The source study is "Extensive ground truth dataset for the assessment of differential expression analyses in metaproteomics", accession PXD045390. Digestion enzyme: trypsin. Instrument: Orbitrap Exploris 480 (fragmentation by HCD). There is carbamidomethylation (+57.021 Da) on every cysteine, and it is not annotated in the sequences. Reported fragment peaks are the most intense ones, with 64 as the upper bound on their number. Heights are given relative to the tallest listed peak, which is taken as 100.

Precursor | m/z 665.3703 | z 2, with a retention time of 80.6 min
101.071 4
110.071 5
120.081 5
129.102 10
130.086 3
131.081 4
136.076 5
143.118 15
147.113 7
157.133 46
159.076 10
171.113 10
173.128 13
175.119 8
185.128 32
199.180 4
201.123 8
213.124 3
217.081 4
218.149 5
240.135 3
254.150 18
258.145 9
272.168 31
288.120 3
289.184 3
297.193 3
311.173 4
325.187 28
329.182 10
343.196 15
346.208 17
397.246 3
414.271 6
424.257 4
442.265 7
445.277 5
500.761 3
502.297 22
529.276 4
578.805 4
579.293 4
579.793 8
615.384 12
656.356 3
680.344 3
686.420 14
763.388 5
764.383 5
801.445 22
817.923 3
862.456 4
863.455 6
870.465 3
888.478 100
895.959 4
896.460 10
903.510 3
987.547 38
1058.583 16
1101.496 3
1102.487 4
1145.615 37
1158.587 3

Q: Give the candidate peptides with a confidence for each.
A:
1) ALSAVSDALGVGAAK (confidence 0.99)

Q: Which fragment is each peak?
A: 129.102 = y1-H2O; 130.086 = y1-NH3; 131.081 = internal SA-CO; 143.118 = internal AV-CO; 147.113 = y1; 157.133 = a2; 159.076 = internal SA; 171.113 = internal AV; 185.128 = b2; 201.123 = y2-NH3; 218.149 = y2; 240.135 = internal SAV-H2O; 254.150 = b3-H2O; 258.145 = internal SAV; 289.184 = y3; 325.187 = b4-H2O; 329.182 = y4-NH3; 343.196 = b4; 346.208 = y4; 414.271 = a5; 424.257 = b5-H2O; 442.265 = b5; 445.277 = y5; 502.297 = y6; 615.384 = y7; 686.420 = y8; 801.445 = y9; 870.465 = y10-H2O; 888.478 = y10; 987.547 = y11; 1058.583 = y12; 1145.615 = y13

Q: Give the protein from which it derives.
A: Flagellin (flaA, Q1MLE1, Rhizobium johnstonii), residues 59 to 73 (shared; other genes: 10).

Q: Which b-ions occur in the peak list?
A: b2, b4 and b5.